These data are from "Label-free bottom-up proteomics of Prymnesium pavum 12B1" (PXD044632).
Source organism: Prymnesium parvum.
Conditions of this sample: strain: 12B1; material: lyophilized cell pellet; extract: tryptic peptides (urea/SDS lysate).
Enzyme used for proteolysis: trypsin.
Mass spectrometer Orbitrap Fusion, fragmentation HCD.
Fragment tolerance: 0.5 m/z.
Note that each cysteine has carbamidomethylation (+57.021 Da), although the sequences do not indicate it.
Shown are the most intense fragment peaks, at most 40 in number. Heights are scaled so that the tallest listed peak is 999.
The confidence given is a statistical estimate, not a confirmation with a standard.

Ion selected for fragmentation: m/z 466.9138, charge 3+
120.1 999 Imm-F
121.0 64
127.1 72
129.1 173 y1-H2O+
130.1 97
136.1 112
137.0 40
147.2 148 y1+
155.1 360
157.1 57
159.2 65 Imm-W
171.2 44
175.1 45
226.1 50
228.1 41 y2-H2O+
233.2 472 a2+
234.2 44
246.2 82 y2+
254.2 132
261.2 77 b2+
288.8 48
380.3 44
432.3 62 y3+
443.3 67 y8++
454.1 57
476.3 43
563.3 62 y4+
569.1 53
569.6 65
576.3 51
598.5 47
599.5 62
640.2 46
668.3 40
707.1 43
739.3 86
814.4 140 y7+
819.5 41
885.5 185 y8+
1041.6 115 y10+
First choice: IFPGVAGGHMWVK
Estimated confidence: 99%
Mods: none; Elemental formula: C67H99N17O14S; Precursor mass error: -5.9 ppm; Matched intensity: 59%; Backbone bonds with an ion: 8 of 12; Residues whose order the peaks leave open: I1-F2, G4-V5, G7-H9